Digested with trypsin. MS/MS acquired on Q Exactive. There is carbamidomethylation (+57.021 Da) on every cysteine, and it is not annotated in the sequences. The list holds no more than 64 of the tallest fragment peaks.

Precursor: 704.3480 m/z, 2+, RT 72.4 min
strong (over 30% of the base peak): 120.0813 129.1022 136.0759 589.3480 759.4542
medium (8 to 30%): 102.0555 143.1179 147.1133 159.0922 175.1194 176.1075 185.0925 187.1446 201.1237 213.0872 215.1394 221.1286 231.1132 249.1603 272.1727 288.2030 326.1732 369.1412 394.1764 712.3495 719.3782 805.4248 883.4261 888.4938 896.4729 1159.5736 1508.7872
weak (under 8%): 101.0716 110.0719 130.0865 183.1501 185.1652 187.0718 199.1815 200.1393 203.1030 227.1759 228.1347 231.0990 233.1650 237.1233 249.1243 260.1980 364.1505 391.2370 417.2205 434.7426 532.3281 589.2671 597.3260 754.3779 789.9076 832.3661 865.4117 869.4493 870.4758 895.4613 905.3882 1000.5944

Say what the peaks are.
E immonium 102.0555, F immonium 120.0813, y1-H2O 129.1022, y1-NH3 130.0865, Y immonium 136.0759, y1 147.1133, a2 221.1286, b2-H2O 231.1132, b2 249.1243, y2 260.1980, int(TFD) 364.1505, y3 391.2370, b3-H2O 394.1764, y6 754.3779, y7-H2O 865.4117, y7 883.4261, y9 1159.5736

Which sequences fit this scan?
1) FTYLETFDMLK, 0.99

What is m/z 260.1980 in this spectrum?
The ion observed at m/z 260.1980 is y2. It represents the last 2 residues (LK), charge 1+.

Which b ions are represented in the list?
b2.

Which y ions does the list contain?
y1, y2, y3, y6, y7 and y9.

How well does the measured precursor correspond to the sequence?
The theoretical value, m/z 704.3469, yields a relative error of +1.6 ppm.